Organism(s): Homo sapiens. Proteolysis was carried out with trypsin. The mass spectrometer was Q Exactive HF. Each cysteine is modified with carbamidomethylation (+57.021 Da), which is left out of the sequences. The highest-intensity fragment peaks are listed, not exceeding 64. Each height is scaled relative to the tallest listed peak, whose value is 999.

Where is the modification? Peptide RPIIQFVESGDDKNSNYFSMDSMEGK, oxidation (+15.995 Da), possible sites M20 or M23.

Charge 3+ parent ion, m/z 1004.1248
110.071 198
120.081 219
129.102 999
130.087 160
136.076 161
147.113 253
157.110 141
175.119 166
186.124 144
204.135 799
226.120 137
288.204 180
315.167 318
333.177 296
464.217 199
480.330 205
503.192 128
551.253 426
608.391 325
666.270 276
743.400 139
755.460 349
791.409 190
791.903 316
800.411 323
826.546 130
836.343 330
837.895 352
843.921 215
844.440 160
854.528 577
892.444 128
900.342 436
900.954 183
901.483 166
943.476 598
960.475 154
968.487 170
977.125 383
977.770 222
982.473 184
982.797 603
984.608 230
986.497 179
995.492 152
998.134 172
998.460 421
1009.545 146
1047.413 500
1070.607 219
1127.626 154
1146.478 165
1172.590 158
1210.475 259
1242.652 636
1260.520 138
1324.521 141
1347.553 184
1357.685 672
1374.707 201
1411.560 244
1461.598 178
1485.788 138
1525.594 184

The modification lies on M20, hence RPIIQFVESGDDKNSNYFSM(+15.99)DSMEGK. The site that agrees with y4 at 464.217, y5 at 551.253 and y6 at 666.270 is M20 and not M23.

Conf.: 0.99
Identified fragments: y1 = 147.113, y2 = 204.135, y3 = 333.177, y4 = 464.217, y5 = 551.253, y6 = 666.270, y8 = 900.342, y9 = 1047.413, y10 = 1210.475, y11 = 1324.521, y12 = 1411.560, y13 = 1525.594, b4 = 480.330, b5 = 608.391, b6 = 755.460, b7 = 854.528, b9 = 1070.607, b10 = 1127.626, b11 = 1242.652, b12 = 1357.685, b13 = 1485.788, b13^2 = 743.400, b14^2 = 800.411, b15^2 = 843.921, b16^2 = 900.954, b17^2 = 982.473, y1-H2O = 129.102, y1-NH3 = 130.087, y2-H2O = 186.124, y3-H2O = 315.167, y8-CH4SO = 836.343, y10-CH4SO = 1146.478, y11-CH4SO = 1260.520, y12-CH4SO = 1347.553, y13-CH4SO = 1461.598, b3-H2O^2 = 175.119, b14-H2O^2 = 791.409, b14-NH3^2 = 791.903, b16-NH3^2 = 892.444, p-CH4SO^3 = 982.797, p-H2O^3 = 998.134, p-NH3^3 = 998.460, imm F = 120.081, imm Y = 136.076